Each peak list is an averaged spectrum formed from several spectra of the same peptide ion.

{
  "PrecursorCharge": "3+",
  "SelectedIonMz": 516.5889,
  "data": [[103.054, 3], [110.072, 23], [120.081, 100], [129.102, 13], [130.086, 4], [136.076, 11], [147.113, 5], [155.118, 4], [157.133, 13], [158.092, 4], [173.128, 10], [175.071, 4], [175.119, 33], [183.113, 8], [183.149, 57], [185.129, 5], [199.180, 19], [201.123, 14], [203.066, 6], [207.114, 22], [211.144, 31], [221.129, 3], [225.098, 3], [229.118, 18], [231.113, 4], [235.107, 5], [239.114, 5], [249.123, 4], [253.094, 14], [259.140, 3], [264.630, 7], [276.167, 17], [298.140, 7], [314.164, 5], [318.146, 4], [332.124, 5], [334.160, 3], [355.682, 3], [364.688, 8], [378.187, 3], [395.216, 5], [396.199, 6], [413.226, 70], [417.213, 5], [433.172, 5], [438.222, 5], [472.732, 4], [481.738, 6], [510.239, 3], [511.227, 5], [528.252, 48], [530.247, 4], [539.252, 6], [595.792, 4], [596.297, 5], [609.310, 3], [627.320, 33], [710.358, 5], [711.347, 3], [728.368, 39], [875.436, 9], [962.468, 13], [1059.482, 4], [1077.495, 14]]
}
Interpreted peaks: y1 +R at 175.12, y2 +T at 276.17, y3 +H at 413.23, y3^2 at 207.11, y4 +D at 528.25, y4^2 at 264.63, y5 +V at 627.32, y5^2 at 314.16, y6 +T at 728.37, y6^2 at 364.69, y7 +F at 875.44, y7^2 at 438.22, y8 +S at 962.47, y8^2 at 481.74, y9 +D at 1077.50, y9^2 at 539.25, y10^2 +L at 595.79, y1-NH3 at 158.09, y2-NH3 at 259.14, y3-H2O at 395.22, y3-NH3 at 396.20, y4-H2O at 510.24, y4-NH3 at 511.23, y5-H2O at 609.31, y6-H2O at 710.36, y6-NH3 at 711.35, y6-H2O^2 at 355.68, y8-H2O^2 at 472.73, y9-H2O at 1059.48, y9-H2O^2 at 530.25, int TV-CO at 173.13, int DS-CO at 175.07, int TV-H2O at 183.11, int PL-CO at 183.15, int TV at 201.12, int DS at 203.07, int PL at 211.14, int FT-CO at 221.13, int DH-CO at 225.10, int LD at 229.12, int FT-H2O at 231.11, int SF at 235.11, int HT at 239.11, int FT at 249.12, int DH at 253.09, imm(H) at 110.07, imm(F) at 120.08, y10^2 isotope at 596.30
Call: M[+15.9949]PLLDSFTVDHTR
Confidence: 95%
Backbone bonds with an ion: 10 of 12 | Organism: Escherichia coli | Residues the ladder does not order: M1-L3

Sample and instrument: The material is from Escherichia coli. The fragments were produced by HCD.